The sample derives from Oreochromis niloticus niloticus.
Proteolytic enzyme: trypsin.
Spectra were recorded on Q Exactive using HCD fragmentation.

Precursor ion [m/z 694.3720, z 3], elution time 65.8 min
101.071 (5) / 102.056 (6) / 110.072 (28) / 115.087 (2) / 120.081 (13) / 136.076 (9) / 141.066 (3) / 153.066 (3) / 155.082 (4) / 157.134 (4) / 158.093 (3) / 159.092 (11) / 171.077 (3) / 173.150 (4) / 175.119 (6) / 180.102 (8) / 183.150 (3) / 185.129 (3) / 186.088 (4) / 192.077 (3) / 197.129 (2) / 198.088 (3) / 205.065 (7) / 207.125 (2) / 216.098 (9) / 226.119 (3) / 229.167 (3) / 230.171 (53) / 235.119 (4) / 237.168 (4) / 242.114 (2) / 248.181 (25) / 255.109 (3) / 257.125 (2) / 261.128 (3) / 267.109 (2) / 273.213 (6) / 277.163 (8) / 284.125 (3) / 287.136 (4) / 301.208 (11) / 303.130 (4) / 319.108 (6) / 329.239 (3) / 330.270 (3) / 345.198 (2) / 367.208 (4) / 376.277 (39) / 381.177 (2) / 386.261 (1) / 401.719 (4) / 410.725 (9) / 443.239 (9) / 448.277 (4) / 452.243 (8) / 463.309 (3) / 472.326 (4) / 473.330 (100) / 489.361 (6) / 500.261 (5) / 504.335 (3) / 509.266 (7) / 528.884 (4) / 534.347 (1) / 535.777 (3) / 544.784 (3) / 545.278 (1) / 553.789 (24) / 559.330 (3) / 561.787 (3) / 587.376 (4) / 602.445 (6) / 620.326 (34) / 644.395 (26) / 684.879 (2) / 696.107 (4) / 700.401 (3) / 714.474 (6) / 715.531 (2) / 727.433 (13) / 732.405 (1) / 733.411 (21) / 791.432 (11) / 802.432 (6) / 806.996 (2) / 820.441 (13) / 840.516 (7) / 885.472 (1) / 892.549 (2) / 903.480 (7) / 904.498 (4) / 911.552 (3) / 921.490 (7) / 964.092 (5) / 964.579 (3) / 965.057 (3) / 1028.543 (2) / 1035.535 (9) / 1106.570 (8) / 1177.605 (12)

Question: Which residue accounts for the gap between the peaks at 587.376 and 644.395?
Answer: The peaks are 57.019 apart, matching glycine (G) with residue mass 57.021.

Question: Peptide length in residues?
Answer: It has 16 residues.

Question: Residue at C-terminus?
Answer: K, lysine.

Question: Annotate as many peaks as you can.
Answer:
- 376.277: y1
- 473.330: y2
- 237.168: y2++
- 587.376: y3
- 644.395: y4
- 791.432: y5
- 301.208: b1
- 448.277: b2
- 620.326: b4
- 733.411: b5
- 820.441: b6
- 921.490: b7
- 1035.535: b8
- 1106.570: b9
- 1177.605: b10
- 727.433: y5-CH4SO
- 840.516: y6-CH4SO
- 911.552: y7-CH4SO
- 802.432: b6-H2O
- 903.480: b7-H2O
- 273.213: a1
- 157.134: internal AI-CO
- 158.093: internal NA-CO
- 185.129: internal AI
- 186.088: internal NA
- 198.088: internal TN-H2O
- 205.065: internal M[Oxidation]G
- 216.098: internal TN
- 257.125: internal NAA
- 261.128: internal IM[Oxidation]
- 287.136: internal TNA
- 303.130: internal STN
- 319.108: internal M[Oxidation]GN
- 120.081: imm(F)
- 230.171: tag ion

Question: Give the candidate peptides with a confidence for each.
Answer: [TMT6plex]-AFGDLSTNAAIM[Oxidation]GNPK[TMT6plex] - 90%

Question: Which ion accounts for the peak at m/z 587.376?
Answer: Ion y3 is the peak at m/z 587.376: the last 3 residues (NPK), charge 1+.

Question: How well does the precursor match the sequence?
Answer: The mass error is -4.2 ppm, as the calculated m/z is 694.3749.